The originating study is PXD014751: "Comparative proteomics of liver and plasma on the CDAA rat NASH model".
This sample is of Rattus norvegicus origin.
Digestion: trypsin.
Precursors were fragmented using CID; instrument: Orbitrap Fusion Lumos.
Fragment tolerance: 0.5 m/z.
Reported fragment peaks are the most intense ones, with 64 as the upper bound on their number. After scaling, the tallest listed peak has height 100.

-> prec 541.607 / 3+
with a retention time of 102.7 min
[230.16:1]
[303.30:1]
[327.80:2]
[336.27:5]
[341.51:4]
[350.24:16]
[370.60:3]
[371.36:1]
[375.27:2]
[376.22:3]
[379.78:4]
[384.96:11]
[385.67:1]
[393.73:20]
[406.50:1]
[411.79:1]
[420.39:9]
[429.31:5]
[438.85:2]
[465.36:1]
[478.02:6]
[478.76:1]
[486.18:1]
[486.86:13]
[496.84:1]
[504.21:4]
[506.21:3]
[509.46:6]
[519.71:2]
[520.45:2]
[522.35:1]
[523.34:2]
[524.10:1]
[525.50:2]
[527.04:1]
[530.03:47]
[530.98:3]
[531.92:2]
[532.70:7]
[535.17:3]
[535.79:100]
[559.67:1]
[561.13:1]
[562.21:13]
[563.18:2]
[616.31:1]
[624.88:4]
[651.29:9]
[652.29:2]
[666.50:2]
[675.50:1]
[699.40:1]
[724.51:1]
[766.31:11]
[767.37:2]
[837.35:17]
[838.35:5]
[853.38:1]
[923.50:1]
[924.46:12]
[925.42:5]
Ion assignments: 375.27 is y3 | 504.21 is y4 | 651.29 is y5 | 766.31 is y6 | 837.35 is y7 | 924.46 is y8 | 562.21 is b3 | 350.24 is b4++ | 393.73 is b5++ | 429.31 is b6++ | 486.86 is b7++ | 624.88 is b9++ | 420.39 is b6-H2O++ | 535.79 is prec-H2O+++ | 563.18 is b3 isotope | 652.29 is y5 isotope | 767.37 is y6 isotope | 838.35 is y7 isotope | 925.42 is y8 isotope
Assignment: (tmt)-AFNHSADFETVR
Confidence in the match: 99%
Formula: C69[13C]4H108N19[15N]O22
Calculated monoisotopic mass: 1621.8052 Da
Intensity explained: 63%
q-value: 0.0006
Protein's organism: Rattus norvegicus
Observed mass: 1621.799 Da
Cleavage: one end was not made by the enzyme